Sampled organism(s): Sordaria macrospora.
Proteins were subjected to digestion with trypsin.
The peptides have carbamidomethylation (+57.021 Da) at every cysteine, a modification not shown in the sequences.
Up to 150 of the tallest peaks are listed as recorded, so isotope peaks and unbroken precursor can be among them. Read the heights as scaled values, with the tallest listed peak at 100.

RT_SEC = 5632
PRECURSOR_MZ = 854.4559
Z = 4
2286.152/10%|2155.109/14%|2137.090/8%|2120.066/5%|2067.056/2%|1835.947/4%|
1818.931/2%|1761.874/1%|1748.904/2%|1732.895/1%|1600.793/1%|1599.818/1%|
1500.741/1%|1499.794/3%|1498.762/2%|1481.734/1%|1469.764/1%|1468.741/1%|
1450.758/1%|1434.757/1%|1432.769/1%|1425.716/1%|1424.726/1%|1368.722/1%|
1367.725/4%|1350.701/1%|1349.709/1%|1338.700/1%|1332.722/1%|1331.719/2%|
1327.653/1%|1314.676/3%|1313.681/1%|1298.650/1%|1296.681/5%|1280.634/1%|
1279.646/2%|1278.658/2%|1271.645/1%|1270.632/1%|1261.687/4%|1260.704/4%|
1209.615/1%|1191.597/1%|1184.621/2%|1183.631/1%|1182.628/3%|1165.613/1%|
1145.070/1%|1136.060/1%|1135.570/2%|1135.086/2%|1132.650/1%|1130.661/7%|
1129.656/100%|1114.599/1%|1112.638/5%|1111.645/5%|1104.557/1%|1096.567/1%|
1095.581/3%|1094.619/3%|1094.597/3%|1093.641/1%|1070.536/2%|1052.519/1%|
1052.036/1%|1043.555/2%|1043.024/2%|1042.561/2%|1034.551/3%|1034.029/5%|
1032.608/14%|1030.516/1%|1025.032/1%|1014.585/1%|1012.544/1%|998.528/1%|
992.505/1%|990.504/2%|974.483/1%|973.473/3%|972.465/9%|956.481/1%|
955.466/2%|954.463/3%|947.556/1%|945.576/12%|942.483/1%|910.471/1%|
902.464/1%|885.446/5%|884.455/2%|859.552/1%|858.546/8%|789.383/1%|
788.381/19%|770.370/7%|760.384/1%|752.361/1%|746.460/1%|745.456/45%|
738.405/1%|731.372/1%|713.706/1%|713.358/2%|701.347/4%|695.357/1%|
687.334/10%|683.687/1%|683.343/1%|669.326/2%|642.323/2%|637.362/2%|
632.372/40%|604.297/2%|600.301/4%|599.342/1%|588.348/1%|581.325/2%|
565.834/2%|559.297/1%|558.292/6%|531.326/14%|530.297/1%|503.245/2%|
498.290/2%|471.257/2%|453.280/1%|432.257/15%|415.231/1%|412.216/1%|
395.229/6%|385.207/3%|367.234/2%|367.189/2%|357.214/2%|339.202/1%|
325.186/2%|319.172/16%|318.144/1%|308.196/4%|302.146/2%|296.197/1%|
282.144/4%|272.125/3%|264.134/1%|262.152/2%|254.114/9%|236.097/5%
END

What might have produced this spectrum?
SPPIYETPSPINKPLNSFTAMPSSIITVLGSR (0.99)

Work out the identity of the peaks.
{"1129.656": "y11", "745.456": "y7", "632.372": "y6", "788.381": "b7", "319.172": "y3", "432.257": "y4", "2155.109": "b20", "531.326": "y5", "1032.608": "y10", "945.576": "y9", "687.334": "b6", "2286.152": "b21", "972.465": "b9", "254.114": "int. PSS-18", "2137.090": "b20-18", "858.546": "y8", "1130.661": "y11 iso1", "770.370": "b7-18", "395.229": "b4", "558.292": "b5", "1111.645": "y11-18", "1112.638": "y11-18 iso1", "885.446": "b8", "1034.029": "b19-17(2+)", "1835.947": "b17", "1260.704": "y12", "282.144": "b3", "600.301": "int. PPIYE", "308.196": "int. PPI", "701.347": "int. PPIYET", "954.463": "b9-18", "385.207": "int. PSSI", "973.473": "b9 iso1", "272.125": "int. PSS", "325.186": "int. PIN", "357.214": "int. VLGS", "1331.719": "y13", "669.326": "b6-18", "2067.056": "b19-17", "604.297": "int. PIYET", "262.152": "y2", "1748.904": "b16", "955.466": "b9-18 iso1", "367.234": "a4", "498.290": "int. PSSII", "471.257": "int. PPIY", "302.146": "y3-17", "1818.931": "b17-17", "453.280": "int. PINK", "264.134": "b3-18", "415.231": "y4-17", "1432.769": "y14", "1270.632": "b24-17(2+)", "1332.722": "y13 iso1", "859.552": "y8 iso1", "746.460": "y7 iso1", "974.483": "b9 iso2", "1424.726": "b13", "559.297": "b5 iso1", "412.216": "int. SPIN", "530.297": "a5", "599.342": "int. PSSIIT", "1014.585": "y10-18", "760.384": "a7", "789.383": "b7 iso1"}